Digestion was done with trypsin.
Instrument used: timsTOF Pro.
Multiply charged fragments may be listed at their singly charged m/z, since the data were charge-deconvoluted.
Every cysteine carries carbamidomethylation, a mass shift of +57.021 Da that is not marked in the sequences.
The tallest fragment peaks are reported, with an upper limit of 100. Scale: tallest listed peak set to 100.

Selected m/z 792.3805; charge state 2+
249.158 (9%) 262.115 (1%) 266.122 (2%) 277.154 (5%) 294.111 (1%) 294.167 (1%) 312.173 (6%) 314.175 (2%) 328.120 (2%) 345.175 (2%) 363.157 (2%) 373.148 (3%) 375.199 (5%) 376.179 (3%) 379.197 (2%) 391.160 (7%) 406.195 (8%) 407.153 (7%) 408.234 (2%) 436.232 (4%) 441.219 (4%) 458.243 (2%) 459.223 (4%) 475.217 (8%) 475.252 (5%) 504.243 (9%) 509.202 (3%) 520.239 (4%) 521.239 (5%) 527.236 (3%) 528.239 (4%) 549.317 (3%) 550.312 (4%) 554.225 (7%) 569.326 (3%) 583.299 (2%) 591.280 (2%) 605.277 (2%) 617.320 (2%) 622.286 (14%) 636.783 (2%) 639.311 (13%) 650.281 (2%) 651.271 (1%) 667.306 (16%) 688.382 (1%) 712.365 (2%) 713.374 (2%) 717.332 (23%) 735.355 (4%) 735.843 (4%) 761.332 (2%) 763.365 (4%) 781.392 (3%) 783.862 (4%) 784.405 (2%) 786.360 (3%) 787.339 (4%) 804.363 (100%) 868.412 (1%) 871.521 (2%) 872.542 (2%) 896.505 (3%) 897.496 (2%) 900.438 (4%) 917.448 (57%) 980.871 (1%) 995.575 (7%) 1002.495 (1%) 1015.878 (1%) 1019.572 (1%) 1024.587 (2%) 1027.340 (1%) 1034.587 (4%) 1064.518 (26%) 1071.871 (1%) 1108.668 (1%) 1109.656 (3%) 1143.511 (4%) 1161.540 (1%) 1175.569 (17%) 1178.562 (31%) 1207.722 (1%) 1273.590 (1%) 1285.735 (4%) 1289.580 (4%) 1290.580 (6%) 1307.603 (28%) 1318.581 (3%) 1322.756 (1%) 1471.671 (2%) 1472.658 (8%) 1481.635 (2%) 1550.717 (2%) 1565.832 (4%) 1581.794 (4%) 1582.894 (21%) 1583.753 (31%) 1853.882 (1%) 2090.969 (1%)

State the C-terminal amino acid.
Arginine, symbol R.

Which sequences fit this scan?
LYENFISEFEHR, confident

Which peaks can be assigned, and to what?
804.363 [y6], 917.448 [y7], 1178.562 [y9], 1583.753 [p], 1307.603 [y10], 1064.518 [y8], 717.332 [y5], 667.306 [b5], 639.311 [a5], 504.243 [int ENFI], 249.158 [a2], 406.195 [b3], 391.160 [int ENF], 554.225 [int YENF], 407.153 [int YEN], 1290.580 [y10-NH3], 312.173 [y2], 277.154 [b2], 787.339 [y6-NH3], 441.219 [y3], 783.862 [p-NH3(2+)], 735.843 [y11(2+)], 1289.580 [y10-H2O], 520.239 [b4], 763.365 [b6-NH3], 459.223 [y7(2+)], 373.148 [int ENF-H2O], 786.360 [y6-H2O], 650.281 [b5-NH3], 294.167 [y2-H2O], 1161.540 [y9-NH3]

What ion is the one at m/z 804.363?
You are looking at y6 at m/z 804.363, which corresponds to the last 6 residues (SEFEHR), charge 1+.

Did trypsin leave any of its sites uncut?
No.